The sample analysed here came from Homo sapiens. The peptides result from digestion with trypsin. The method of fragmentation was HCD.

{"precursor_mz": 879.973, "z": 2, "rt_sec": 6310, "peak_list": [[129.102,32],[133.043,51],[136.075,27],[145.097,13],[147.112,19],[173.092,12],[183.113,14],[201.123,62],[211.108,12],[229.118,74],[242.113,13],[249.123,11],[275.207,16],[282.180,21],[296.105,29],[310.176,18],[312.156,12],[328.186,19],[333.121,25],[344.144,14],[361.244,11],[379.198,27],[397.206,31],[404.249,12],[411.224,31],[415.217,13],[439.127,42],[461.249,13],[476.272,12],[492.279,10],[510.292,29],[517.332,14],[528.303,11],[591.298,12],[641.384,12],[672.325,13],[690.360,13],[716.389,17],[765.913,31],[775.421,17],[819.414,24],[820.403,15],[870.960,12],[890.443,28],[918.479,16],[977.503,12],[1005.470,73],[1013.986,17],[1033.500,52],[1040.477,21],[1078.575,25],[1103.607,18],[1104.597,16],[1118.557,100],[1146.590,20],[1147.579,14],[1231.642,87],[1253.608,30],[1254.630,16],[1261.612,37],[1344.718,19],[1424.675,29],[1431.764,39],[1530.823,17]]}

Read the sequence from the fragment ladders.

Precursor m/z 879.973, charge 2+, neutral mass 1757.931 Da.

From a start of water plus a proton (19.018), the y ions read from the C-terminal end:
y1 147.112: +128.094 = K
y2 275.207: +128.095 = K
y3 404.249: +129.042 = E
y4 517.332: +113.083 = L/I
y6 775.421: +258.089 = a mass that would fit E + E
y7 890.443: +115.022 = D
y8 1005.470: +115.027 = D
y9 1118.557: +113.087 = L/I
y10 1231.642: +113.085 = L/I
y11 1344.718: +113.076 = L/I
y12 1431.764: +87.046 = S
y13 1530.823: +99.059 = V
Taking the last y ion from MH+ leaves 228.12 = a gap consistent with D + L/I, or E + V

For the b series, read from the N-terminus and start from a proton (1.007):
b2 229.118: +228.111 = a gap consistent with D + L/I, or E + V, or M + P
b3 328.186: +99.068 = V
b4 415.217: +87.031 = S
b5 528.303: +113.086 = L/I
b6 641.384: +113.081 = L/I

Combined: (228.111 Da)VSLLLDD(258.089 Da)LEKK. These steps give only the mass of each gap. L stands for leucine or isoleucine, which have the same mass.

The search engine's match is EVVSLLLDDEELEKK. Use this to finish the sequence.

EV accounts for the 228.111 gap (calc. 228.111).
EE accounts for the 258.089 gap (calc. 258.085).
Calculated mass 1757.930 Da; observed 1757.931 Da.

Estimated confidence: 99%
Matched peaks: {"y1-18": 129.102, "y1": 147.112, "a2": 201.123, "b2-18": 211.108, "b2": 229.118, "y2": 275.207, "b3-18": 310.176, "b3": 328.186, "internal-LDD": 344.144, "b4-18": 397.206, "y3": 404.249, "b4": 415.217, "b5-18": 510.292, "y4": 517.332, "b5": 528.303, "b6": 641.384, "y12^2": 716.389, "y13^2": 765.913, "y6": 775.421, "p-18^2": 870.960, "y7": 890.443, "y8": 1005.470, "y9": 1118.557, "y10": 1231.642, "y11": 1344.718, "y12": 1431.764, "y13": 1530.823}